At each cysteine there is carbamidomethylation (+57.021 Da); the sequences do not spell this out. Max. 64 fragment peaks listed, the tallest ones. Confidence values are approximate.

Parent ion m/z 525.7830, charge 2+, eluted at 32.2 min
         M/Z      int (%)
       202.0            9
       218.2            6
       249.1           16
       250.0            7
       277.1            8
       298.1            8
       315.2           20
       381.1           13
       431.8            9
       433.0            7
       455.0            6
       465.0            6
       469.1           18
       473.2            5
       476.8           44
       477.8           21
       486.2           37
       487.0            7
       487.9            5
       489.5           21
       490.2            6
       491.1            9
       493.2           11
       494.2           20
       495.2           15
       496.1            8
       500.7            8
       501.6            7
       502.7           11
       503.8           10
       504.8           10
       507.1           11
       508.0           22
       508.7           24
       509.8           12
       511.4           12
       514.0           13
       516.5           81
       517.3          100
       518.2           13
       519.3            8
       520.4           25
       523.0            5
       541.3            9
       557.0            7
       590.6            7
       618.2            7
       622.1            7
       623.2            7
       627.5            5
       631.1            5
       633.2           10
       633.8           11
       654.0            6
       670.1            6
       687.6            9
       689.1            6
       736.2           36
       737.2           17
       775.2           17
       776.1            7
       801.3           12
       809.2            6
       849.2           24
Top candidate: NSLNQLYAK
Estimated confidence: very high
Other possibilities: none close
Modified residues: none; Calculated monoisotopic mass: 1049.5506 Da; Intensity explained: 26%; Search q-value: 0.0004; Observed mass: 1049.551 Da; Residues the ladder does not order: N1-S2, N4-Q5, A8-K9
Labelled peaks: 202.0 (b2), 218.2 (y2), 298.1 (b3-NH3), 315.2 (b3), 381.1 (y3), 494.2 (y4), 516.5 (precursor-H2O++), 557.0 (b5), 670.1 (b6), 736.2 (y6), 737.2 (y6 iso1), 849.2 (y7)

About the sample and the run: Digested with trypsin. Fragmentation mode: CID. Fragments were measured at unit resolution, so match them within 0.5 m/z.